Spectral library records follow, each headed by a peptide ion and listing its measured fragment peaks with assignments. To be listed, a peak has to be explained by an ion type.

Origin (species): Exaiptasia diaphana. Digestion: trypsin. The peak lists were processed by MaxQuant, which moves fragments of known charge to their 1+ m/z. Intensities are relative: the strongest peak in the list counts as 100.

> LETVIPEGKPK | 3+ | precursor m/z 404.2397
[102.055,2] <imm. E>; [129.102,7] <y1-H2O>;
[147.113,1] <y1>; [173.128,13] <TV-CO internal>;
[186.124,5] <GK internal>; [199.108,4] <PE-CO internal>;
[201.123,16] <TV internal>; [226.155,3] <y2-H2O>;
[227.103,7] <PE internal>; [243.134,14] <b2>;
[244.165,9] <y2>; [284.124,3] <PEG internal>;
[312.155,6] <ETV-H2O internal>; [314.208,2] <TVI internal>;
[315.167,1] <EGK internal>; [326.171,14] <b3-H2O>;
[330.166,4] <ETV internal>; [344.182,12] <b3>;
[412.219,18] <PEGK internal>; [415.256,3] <a4>;
[425.239,14] <b4-H2O>; [429.283,11] <y4>;
[443.250,5] <b4>; [538.323,1] <b5-H2O>;
[540.313,5] <y5-H2O>; [558.324,12] <y5>;
[637.367,9] <y6-H2O>; [655.377,100] <y6>;
[768.463,12] <y7>
Certainty: confident